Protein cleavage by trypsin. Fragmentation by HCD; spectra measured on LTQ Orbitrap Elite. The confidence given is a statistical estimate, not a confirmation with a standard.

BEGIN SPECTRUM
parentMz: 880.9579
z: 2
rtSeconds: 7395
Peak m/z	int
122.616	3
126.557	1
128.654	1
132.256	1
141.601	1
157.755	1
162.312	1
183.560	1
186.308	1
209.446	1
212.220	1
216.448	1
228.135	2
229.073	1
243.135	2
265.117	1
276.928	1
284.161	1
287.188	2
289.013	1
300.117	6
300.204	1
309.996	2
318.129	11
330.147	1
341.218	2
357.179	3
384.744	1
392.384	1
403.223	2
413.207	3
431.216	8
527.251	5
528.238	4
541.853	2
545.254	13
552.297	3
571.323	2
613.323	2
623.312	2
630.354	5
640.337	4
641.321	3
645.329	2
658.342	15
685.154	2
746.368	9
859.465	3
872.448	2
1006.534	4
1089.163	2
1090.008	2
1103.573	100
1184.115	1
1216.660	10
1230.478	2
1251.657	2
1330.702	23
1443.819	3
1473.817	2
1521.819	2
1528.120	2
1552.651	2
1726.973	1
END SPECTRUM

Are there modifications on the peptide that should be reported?
Modifications to report: none.

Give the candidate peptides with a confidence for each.
STEINLPFITADASGPK
Conf.: almost certain

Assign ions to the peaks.
int. IN 228.135
int. EI 243.135
y3-NH3 284.161
b3-H2O 300.117
b3 318.129
int. INL 341.218
int. EIN 357.179
b4-H2O 413.207
b4 431.216
b5-H2O 527.251
b5-NH3 528.238
b5 545.254
y11²⁺ 552.297
b6-H2O 640.337
b6-NH3 641.321
y7 645.329
b6 658.342
y8 746.368
y9 859.465
parent-NH3²⁺ 872.448
y10 1006.534
y11 1103.573
y12 1216.660
y13 1330.702